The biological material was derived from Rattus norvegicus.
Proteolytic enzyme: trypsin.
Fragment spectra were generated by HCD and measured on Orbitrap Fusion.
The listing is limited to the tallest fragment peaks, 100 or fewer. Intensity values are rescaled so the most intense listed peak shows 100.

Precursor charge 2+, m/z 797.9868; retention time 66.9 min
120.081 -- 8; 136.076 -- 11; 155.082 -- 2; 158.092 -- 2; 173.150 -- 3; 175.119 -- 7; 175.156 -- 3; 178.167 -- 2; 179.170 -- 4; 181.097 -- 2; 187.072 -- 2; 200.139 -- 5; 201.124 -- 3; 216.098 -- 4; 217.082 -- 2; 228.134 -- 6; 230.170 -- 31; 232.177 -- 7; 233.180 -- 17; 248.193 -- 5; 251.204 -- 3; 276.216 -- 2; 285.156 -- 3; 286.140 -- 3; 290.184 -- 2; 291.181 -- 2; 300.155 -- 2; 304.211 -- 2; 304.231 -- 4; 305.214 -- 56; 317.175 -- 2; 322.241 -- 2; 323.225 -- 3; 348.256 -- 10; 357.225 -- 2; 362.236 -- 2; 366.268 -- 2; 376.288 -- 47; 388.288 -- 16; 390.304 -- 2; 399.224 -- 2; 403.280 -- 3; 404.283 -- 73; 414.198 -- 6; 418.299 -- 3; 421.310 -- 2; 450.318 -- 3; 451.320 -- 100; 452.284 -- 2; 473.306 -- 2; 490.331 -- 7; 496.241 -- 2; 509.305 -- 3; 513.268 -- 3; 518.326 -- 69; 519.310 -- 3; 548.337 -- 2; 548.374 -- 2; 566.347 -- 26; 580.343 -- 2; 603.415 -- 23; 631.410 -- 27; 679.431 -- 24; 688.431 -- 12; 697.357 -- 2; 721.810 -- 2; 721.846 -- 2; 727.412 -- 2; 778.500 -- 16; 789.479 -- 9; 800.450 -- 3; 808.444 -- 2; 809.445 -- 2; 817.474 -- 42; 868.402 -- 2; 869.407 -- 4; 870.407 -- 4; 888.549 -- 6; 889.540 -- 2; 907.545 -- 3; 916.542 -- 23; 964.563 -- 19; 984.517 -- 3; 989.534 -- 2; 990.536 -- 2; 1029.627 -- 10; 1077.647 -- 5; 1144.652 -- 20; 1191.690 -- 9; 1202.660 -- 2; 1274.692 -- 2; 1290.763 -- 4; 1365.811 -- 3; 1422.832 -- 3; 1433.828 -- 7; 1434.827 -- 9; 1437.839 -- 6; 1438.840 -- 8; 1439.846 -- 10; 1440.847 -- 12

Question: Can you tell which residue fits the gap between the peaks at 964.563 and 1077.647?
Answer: Between the peaks lies a gap of 113.084, matching leucine or isoleucine (L/I), for which the residue mass is 113.084.

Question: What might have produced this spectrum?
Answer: [TMTpro]-VNIGEVLDK[TMTpro] (high, 99%)

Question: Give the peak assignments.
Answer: internal-GE = 187.072, internal-NI-28 = 200.139, internal-NI = 228.134, internal-NIG = 285.156, internal-GEV = 286.140, internal-IGE = 300.155, cleaved tag = 305.214, a1 = 376.288, internal-IGEV = 399.224, b1 = 404.283, internal-NIGE = 414.198, y1 = 451.320, a2 = 490.331, b2 = 518.326, y2-18 = 548.337, y2 = 566.347, a3 = 603.415, b3 = 631.410, y3 = 679.431, b4 = 688.431, y4 = 778.500, precursor-17(2+) = 789.479, b5-17 = 800.450, b5 = 817.474, a6 = 888.549, y5 = 907.545, b6 = 916.542, y6 = 964.563, b7 = 1029.627, y7 = 1077.647, b8 = 1144.652, y8 = 1191.690

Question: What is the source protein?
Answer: Serine/threonine-protein kinase PRP4 homolog (Prp4k, Q5RKH1), residues 677 to 685; number of other genes with the same peptide: 1.

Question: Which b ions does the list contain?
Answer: b1, b2, b3, b4, b5, b6, b7 and b8.